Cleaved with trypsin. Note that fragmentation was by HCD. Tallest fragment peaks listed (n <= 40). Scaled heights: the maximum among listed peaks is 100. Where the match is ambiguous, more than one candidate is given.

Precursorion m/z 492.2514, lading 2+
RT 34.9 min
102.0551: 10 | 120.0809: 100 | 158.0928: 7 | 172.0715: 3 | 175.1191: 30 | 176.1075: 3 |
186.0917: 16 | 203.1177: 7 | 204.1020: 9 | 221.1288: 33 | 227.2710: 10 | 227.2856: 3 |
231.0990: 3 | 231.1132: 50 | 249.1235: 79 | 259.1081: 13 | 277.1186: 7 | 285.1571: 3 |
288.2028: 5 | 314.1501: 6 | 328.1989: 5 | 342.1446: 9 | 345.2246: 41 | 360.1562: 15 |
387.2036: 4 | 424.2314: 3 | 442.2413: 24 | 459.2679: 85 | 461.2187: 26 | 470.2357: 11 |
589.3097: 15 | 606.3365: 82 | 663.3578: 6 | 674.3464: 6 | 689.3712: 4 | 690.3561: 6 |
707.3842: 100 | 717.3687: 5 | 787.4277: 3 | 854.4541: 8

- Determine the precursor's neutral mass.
  Using (m/z − 1.00728) × 2, the mass is 982.488 Da.

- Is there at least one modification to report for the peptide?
  No modifications to list.

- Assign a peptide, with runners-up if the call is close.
  - EFTFNGIR: 0.99

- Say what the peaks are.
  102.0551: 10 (a1) | 120.0809: 100 (imm F) | 158.0928: 7 (y1-NH3) | 172.0715: 3 (internal-NG) | 175.1191: 30 (y1) | 176.1075: 3 (none) |
186.0917: 16 (none) | 203.1177: 7 (none) | 204.1020: 9 (none) | 221.1288: 33 (none) | 227.2710: 10 (none) | 227.2856: 3 (none) |
231.0990: 3 (none) | 231.1132: 50 (none) | 249.1235: 79 (a2) | 259.1081: 13 (b2-H2O) | 277.1186: 7 (b2) | 285.1571: 3 (internal-NGI) |
288.2028: 5 (y2) | 314.1501: 6 (none) | 328.1989: 5 (y3-NH3) | 342.1446: 9 (none) | 345.2246: 41 (y3) | 360.1562: 15 (b3-H2O) |
387.2036: 4 (none) | 424.2314: 3 (none) | 442.2413: 24 (y4-NH3) | 459.2679: 85 (y4) | 461.2187: 26 (none) | 470.2357: 11 (none) |
589.3097: 15 (y5-NH3) | 606.3365: 82 (y5) | 663.3578: 6 (none) | 674.3464: 6 (none) | 689.3712: 4 (y6-H2O) | 690.3561: 6 (y6-NH3) |
707.3842: 100 (y6) | 717.3687: 5 (none) | 787.4277: 3 (none) | 854.4541: 8 (y7)

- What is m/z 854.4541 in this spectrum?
  m/z 854.4541 is identified as y7, representing the last 7 residues (FTFNGIR), charge 1+.

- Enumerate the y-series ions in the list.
  y1, y2, y3, y4, y5, y6 and y7.